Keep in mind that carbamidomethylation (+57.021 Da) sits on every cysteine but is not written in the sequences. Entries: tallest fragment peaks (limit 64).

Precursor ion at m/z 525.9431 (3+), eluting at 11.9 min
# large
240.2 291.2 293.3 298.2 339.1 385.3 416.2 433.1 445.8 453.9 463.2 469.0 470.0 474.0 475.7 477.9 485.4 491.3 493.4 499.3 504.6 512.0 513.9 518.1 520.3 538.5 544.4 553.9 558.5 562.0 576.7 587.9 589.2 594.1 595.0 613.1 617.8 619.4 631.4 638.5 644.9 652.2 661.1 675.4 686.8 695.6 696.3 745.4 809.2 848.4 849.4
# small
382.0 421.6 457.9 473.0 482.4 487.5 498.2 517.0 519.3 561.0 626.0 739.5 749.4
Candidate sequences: {"ANESSPK(+14.02)PVGPPPER": "85%"}
Modifications: methylation on K7
Theoretical neutral mass: 1574.8053 Da
Precursor error: +1.4 ppm
Bond coverage: 8 of 14
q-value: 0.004
From protein: Allograft inflammatory factor 1-like (AIF1L, Q9BQI0)
Residues: 130-144
Order taken from the database: A1-N2, P6-K7, P8-V9, P12-R15
Ion assignments:
y12^2: 631.4
y11^2: 587.9
y13^2: 696.3
y10^2: 544.4
y8: 848.4
y8+i: 849.4
b10^2: 491.3
y6: 652.2
y4: 498.2

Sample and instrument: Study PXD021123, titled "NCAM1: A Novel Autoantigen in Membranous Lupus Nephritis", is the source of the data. The biological source of the sample is Homo sapiens. Protein digestion was performed with trypsin. Instrument of acquisition: Orbitrap Fusion Lumos. Fragment tolerance: 0.5 m/z.